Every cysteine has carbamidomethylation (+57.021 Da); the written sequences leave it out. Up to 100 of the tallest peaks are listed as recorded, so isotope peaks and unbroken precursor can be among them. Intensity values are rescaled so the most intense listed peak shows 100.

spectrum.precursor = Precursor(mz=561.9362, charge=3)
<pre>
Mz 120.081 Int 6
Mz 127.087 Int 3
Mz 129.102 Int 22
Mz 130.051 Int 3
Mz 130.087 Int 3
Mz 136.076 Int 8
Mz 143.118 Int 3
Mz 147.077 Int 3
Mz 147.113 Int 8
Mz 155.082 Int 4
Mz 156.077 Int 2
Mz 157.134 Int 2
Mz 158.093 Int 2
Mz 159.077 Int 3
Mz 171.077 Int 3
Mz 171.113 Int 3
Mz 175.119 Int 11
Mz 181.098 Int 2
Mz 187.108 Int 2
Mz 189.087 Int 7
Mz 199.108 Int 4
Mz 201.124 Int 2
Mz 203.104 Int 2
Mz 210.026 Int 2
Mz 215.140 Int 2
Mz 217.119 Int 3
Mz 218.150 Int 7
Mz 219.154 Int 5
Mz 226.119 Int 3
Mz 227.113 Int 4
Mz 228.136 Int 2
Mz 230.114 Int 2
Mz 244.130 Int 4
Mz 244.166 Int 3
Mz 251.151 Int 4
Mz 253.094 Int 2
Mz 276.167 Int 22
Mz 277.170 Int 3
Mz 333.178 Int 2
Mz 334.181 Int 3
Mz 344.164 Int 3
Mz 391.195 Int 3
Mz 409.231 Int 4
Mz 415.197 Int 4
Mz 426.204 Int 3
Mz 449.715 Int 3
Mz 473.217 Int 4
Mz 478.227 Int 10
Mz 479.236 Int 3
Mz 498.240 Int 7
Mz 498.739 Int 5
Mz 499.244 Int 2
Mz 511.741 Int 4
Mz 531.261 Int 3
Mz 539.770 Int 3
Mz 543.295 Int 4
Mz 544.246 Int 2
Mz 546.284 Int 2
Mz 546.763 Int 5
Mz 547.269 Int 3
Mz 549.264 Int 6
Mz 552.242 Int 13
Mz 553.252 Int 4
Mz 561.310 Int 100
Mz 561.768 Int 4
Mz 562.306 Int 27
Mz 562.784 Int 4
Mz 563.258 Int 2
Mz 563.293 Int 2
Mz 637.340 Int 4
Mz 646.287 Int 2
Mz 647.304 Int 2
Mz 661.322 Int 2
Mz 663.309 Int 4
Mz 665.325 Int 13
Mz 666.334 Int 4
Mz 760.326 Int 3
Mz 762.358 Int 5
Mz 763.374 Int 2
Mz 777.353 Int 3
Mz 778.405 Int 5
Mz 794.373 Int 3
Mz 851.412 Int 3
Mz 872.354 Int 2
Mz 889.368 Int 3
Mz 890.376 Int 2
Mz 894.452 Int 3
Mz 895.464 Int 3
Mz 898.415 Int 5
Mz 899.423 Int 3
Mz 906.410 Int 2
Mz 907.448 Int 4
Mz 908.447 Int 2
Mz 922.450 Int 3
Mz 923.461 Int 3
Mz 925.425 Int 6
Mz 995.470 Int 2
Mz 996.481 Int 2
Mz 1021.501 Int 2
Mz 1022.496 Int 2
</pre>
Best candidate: LADHDIIENNASDTR
ID confidence: near certain, 99%
Elemental formula: C68H110N22O28
Mass error: +0.5 ppm
Intensity explained: 24%
Bond coverage: 10 of 14
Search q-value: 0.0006
Protein match: Replication factor C subunit 1 (rfc1, A0ABP0CJU4)
Annotation:
* 175.119 = y_1
* 276.167 = y_2
* 391.195 = y_3
* 478.227 = y_4
* 549.264 = y_5
* 663.309 = y_6
* 777.353 = y_7
* 552.242 = b_5
* 665.325 = b_6
* 778.405 = b_7
* 907.448 = b_8
* 1021.501 = b_9
* 647.304 = b_12++
* 158.093 = y_1-NH3
* 531.261 = y_5-H2O
* 646.287 = y_6-NH3
* 760.326 = y_7-NH3
* 889.368 = y_8-NH3
* 157.134 = a_2
* 277.170 = y_2 13C
* 666.334 = b_6 13C
* 890.376 = y_8-NH3 13C
* 908.447 = b_8 13C
* 1022.496 = b_9 13C

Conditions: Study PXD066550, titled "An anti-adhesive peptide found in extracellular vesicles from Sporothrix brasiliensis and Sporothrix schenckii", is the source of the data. The specimen is from Sporothrix sp. Extracellular vesicles were isolated from two sporotrichosis agents, Sporothrix brasiliensis and Sporothrix schenckii, grown on solid medium, and their protein cargo was characterised by label-free proteomics to find shared and species-specific components. Three biological replicates per species were run, mostly in technical duplicate. The proteins had been digested by trypsin. The peptide ions were fragmented by HCD; the mass spectrometer was Orbitrap Exploris 480.